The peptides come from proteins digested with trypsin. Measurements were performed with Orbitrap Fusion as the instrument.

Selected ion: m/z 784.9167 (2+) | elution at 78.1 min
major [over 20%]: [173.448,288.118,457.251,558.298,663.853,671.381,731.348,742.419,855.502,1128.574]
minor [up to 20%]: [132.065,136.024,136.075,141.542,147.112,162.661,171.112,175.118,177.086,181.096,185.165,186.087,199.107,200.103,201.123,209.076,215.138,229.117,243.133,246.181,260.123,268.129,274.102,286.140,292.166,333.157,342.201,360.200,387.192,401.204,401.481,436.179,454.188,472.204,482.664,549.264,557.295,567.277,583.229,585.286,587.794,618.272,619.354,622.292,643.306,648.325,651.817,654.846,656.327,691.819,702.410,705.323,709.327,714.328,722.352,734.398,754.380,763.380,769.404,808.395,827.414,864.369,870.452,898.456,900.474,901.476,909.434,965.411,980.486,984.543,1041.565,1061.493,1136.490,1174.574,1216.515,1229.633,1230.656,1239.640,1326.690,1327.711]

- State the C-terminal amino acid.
  Arginine [R].

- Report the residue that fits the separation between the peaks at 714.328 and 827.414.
  The spacing of 113.086 matches leucine or isoleucine (L/I), whose residue mass is 113.084.

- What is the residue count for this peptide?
  15 amino acid residues.

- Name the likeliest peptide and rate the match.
  LEPTSGEIAITPGQR
Est. probability: 99%

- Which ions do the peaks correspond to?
  internal PT-CO (171.112) | y1 (175.118) | internal PT-H2O (181.096) | internal GQ (186.087) | internal PT (199.107) | a2 (215.138) | b2 (243.133) | internal PTS-H2O (268.129) | internal SGE (274.102) | internal PTS (286.140) | y3 (360.200) | y4 (457.251) | internal PTSGE (472.204) | a6 (557.295) | y5 (558.298) | b6-H2O (567.277) | b6 (585.286) | y13-H2O++ (654.846) | y13++ (663.853) | y6 (671.381) | b7 (714.328) | y7 (742.419) | b8 (827.414) | y8 (855.502) | a9 (870.452) | b9 (898.456) | y9 (984.543) | y10 (1041.565) | y12 (1229.633) | y13 (1326.690)
Apparently also in the isolation window: VELVYTAEDGTESR/2 at m/z 784.88, with b2 (229.117) | b3 (342.201) | y5 (549.264) | y8 (864.369) | y9 (965.411)